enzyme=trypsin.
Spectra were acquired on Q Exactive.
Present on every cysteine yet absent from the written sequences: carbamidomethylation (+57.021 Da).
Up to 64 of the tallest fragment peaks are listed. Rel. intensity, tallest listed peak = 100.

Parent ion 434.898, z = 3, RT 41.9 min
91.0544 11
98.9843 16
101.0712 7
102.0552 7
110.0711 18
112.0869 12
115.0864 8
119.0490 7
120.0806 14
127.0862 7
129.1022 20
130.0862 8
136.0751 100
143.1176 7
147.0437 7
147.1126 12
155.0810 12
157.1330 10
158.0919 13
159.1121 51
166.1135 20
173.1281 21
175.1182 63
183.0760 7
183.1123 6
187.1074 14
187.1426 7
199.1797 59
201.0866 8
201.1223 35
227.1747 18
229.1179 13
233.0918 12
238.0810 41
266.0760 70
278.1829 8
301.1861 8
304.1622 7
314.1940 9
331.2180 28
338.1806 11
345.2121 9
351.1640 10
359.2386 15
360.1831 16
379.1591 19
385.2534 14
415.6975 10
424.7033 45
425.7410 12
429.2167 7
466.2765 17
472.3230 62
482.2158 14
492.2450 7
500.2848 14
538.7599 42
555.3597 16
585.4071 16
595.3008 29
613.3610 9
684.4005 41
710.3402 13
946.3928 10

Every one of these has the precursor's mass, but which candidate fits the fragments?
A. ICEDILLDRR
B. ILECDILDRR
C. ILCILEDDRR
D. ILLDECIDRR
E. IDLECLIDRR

ILLDECIDRR, labeled D. Per candidate, the matched b and y ions number 4 for A, 6 for B, 7 for C, 9 for D and 5 for E.

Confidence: confident, 99%
Identified fragments: 102.0552 Imm-E, 112.0869 Imm-R-NH3, 158.0919 y1-NH3, 166.1135 y2++, 175.1182 y1, 199.1797 a2, 227.1747 b2, 314.1940 y2-NH3, 331.2180 y2, 360.1831 y5++, 415.6975 y6-H2O++, 424.7033 y6++, 429.2167 parent-NH3+++, 482.2158 y7++, 538.7599 y8++, 595.3008 y9++, 946.3928 y7-NH3